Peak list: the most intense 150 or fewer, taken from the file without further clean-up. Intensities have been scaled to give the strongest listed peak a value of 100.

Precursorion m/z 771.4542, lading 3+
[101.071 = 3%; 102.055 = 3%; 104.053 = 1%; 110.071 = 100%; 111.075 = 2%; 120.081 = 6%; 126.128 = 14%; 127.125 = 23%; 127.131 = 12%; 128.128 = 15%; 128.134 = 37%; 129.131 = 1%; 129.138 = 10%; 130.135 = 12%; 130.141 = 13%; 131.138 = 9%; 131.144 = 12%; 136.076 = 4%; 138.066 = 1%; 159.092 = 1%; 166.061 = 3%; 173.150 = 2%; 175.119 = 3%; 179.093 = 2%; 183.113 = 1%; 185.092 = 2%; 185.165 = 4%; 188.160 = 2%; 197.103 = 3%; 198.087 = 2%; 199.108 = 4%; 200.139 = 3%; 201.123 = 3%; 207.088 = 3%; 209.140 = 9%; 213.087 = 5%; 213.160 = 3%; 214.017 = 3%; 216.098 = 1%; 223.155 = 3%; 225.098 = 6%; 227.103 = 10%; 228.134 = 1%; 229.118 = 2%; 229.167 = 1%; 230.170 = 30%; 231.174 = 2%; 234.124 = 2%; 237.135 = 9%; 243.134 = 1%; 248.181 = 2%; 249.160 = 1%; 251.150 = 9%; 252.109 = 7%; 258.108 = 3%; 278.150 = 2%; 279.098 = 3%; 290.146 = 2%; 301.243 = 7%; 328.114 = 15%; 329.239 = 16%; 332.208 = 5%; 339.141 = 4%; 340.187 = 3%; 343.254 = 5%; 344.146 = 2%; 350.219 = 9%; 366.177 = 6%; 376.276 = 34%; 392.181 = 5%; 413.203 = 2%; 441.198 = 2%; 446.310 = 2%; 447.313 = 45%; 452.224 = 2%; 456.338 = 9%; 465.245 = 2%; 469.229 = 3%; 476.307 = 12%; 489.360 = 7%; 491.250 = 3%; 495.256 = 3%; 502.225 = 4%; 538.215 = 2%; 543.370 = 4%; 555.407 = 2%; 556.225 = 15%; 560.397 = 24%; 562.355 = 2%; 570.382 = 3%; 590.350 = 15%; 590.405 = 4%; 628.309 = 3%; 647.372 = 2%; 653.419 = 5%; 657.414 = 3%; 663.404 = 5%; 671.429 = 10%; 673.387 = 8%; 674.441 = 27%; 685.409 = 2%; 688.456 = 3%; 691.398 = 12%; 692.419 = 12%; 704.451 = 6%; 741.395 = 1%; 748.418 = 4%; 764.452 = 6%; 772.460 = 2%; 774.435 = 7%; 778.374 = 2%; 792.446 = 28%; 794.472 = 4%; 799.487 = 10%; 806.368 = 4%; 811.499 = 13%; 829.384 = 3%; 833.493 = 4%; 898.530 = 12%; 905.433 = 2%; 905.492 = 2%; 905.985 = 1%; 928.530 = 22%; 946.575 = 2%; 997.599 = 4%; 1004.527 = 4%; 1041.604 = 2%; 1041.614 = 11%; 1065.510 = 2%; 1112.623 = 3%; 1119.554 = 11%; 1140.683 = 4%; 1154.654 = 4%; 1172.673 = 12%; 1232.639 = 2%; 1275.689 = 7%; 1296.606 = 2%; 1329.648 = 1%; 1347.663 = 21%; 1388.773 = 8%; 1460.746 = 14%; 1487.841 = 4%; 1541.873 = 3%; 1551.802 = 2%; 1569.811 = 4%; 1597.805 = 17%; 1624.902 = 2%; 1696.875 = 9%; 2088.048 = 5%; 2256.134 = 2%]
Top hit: [TMT6plex]-LLSQQELVPELENTIK[TMT6plex] [very high, 99%]
Modifications: a TMT 6/10/11-plex tag on the N-terminus and a TMT 6/10/11-plex tag on K16
Monoisotopic mass: 2311.3405 Da
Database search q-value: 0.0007
Organism: Homo sapiens
Neutral mass: 2311.341 Da
Identified fragments:
y1 +K[TMT6plex] 376.276
y2 +I 489.360
y3 +T 590.405
y4 +N 704.451
y5 +E 833.493
y6 +L 946.575
y8 +PE 1172.673
b1 +[TMT6plex]-L 343.254
b2 +L 456.338
b3 +S 543.370
b4 +Q 671.429
b5 +Q 799.487
b6 +E 928.530
b7 +L 1041.614
b8 +V 1140.683
y8-H2O 1154.654
y12-NH3 1624.902
b4-H2O 653.419
imm(Q) 101.071
imm(E) 102.055
intact tag 230.170
reporter 126.128
reporter 127.125
reporter 127.131
reporter 128.128
reporter 128.134
reporter 129.131
reporter 129.138
reporter 130.135
reporter 130.141
reporter 131.138
reporter 131.144
intact tag isotope 231.174

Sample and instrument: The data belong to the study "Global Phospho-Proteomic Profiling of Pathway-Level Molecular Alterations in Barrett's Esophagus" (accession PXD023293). The sample was sourced from Homo sapiens. Sample details: material: esophageal biopsy; multiplexed: Barrett's esophagus, paired adjacent normal and non-Barrett's control biopsies. Enzyme: trypsin. The measurements were made on Q Exactive HF-X. Fragments with a clear isotope pattern were recalculated as singly charged ions.